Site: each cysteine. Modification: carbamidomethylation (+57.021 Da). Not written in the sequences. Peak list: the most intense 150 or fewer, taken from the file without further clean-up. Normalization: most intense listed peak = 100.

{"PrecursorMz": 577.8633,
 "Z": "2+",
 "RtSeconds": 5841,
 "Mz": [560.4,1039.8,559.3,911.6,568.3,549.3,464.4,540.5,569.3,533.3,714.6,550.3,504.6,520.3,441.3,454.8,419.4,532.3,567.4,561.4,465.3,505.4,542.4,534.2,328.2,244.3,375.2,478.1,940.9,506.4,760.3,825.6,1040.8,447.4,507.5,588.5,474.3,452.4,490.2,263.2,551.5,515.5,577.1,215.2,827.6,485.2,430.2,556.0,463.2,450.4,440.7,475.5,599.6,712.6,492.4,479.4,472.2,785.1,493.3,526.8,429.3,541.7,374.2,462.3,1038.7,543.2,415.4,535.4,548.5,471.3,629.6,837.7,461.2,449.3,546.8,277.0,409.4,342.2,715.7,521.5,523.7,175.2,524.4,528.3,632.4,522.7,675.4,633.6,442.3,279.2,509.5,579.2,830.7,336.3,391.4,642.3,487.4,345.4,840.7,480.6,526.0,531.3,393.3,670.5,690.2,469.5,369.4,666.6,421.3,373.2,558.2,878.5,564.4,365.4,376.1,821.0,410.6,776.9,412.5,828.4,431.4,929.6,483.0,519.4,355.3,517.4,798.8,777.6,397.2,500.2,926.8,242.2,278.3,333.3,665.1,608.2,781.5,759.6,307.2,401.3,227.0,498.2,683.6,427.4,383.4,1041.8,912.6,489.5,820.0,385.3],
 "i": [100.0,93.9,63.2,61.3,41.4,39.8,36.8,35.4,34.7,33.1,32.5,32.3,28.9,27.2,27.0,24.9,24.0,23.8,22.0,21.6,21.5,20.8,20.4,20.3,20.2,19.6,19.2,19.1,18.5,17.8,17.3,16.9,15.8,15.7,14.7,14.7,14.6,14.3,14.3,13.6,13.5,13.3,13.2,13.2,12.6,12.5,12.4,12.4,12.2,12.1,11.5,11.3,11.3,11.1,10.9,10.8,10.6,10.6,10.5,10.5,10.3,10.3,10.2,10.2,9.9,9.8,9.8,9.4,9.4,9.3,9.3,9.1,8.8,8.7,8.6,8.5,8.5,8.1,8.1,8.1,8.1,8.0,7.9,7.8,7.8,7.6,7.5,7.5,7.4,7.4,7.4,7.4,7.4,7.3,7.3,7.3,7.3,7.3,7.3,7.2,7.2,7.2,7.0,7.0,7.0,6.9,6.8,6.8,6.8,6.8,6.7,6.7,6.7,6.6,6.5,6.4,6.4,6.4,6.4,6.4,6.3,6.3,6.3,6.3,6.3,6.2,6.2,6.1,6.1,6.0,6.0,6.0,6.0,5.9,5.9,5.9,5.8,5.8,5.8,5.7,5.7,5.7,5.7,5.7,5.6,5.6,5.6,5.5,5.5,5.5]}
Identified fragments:
ion	m/z
y2	244.3
y5	567.4
y6	714.6
y7	827.6
y9	1039.8
b2	215.2
b3	328.2
b4	441.3
b8	911.6
y4-H2O	452.4
b4 13C	442.3
y6 13C	715.7
y7 13C	828.4
b8 13C	912.6
y9 13C	1040.8
Candidate sequences: {"DVILFPLLKP": "90%", "VDILFPLLKP": "5%"}
Two adjacent residues could be the other way round.
PTMs: none; Molecular formula: C58H95N11O13; Monoisotopic mass: 1153.7111 Da; Matched intensity: 18%; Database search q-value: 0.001; Source protein: Lysine--tRNA ligase (lysS, Q1D380); Taxon: Myxococcus xanthus

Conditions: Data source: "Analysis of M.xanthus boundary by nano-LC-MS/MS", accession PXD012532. organism=Myxococcus xanthus DK 1622. Proteomics of Myxococcus xanthus colony boundaries formed between wild-type DK1622 and the incompatible immunity mutant ΔMXAN_0049 on agar plates. Cells from the boundary zone are compared with cells from non-boundary interaction zones (DK1622 against DK1622 and ΔMXAN_0049 against ΔMXAN_0049), with three biological replicates each. The sample: strain: DK1622; material: colony cells from interaction zone; medium: CTT agar (1.5%); pairing: wild type with wild type (non-boundary); genotype: wild type. Protein cleavage by trypsin. Instrument used: LTQ Orbitrap Velos. Fragmentation used: CID. Fragment masses are of low resolution, good to about 0.5 m/z.